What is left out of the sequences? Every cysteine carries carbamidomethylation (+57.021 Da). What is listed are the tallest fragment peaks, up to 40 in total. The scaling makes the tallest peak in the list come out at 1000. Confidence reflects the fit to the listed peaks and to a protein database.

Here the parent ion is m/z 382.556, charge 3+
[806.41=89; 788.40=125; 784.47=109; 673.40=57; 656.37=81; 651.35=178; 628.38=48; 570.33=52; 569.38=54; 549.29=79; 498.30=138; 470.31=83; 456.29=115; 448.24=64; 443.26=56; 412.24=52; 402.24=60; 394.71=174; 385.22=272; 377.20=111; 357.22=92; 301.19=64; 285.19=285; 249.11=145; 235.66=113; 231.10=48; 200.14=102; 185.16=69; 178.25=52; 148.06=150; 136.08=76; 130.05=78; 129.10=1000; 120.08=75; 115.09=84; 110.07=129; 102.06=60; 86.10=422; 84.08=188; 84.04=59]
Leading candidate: LDRLVTAKTE
Estimated confidence: very high, 99%
PTMs: none
Elemental formula: C49H88N14O17
Theoretical neutral mass: 1144.6452 Da
Bonds covered: 7 of 9
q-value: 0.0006
From protein: Nucleolar protein 12 (NOL12, Q9UGY1)
Species: Homo sapiens
Stretches of unproven order: L1-R3
Assignments: 84.04 is imm(E-18) | 84.08 is imm(K-17) | 86.10 is imm(L/I) | 102.06 is imm(E) | 130.05 is y1-18 | 148.06 is y1 | 231.10 is y2-18 | 249.11 is y2 | 301.19 is int. TAK | 357.22 is a3 | 377.20 is y3 | 385.22 is b3 | 448.24 is y4 | 470.31 is a4 | 498.30 is b4 | 549.29 is y5

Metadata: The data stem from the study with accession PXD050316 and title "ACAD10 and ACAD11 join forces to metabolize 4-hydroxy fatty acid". Organism of origin: Homo sapiens. The digestion used Glu-C. Recorded with HCD fragmentation (instrument: Orbitrap Fusion Lumos).